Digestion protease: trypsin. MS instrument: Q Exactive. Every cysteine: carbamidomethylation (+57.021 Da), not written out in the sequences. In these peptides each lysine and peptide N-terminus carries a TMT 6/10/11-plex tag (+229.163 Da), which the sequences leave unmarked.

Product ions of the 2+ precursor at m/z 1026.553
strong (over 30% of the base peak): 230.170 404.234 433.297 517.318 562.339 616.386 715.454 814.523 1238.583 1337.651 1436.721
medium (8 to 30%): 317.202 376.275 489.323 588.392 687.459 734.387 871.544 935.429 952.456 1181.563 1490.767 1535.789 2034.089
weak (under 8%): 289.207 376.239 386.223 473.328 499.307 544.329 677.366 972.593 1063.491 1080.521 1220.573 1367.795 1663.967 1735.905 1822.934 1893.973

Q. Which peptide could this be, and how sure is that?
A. SSIVVVGTQW[Dioxidation]GDEGK, highly likely

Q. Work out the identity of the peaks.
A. 230.170 tag ion, 289.207 a(1), 317.202 b(1), 376.239 a(2), 376.275 y(1), 386.223 b(2)-18, 404.234 b(2), 433.297 y(2), 489.323 a(3), 499.307 b(3)-18, 517.318 b(3), 544.329 y(3)-18, 562.339 y(3), 588.392 a(4), 616.386 b(4), 677.366 y(4), 687.459 a(5), 715.454 b(5), 734.387 y(5), 814.523 b(6), 871.544 b(7), 935.429 y(6)-17, 952.456 y(6), 972.593 b(8), 1063.491 y(7)-17, 1080.521 y(7), 1181.563 y(8), 1220.573 y(9)-18, 1238.583 y(9), 1337.651 y(10), 1436.721 y(11), 1490.767 b(12), 1535.789 y(12), 1735.905 y(14)

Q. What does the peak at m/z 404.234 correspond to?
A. That's b(2) at m/z 404.234, in other words the first 2 residues (SS), charge 1+.

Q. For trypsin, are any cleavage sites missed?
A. No.

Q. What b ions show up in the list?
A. b1, b2, b3, b4, b5, b6, b7, b8 and b12.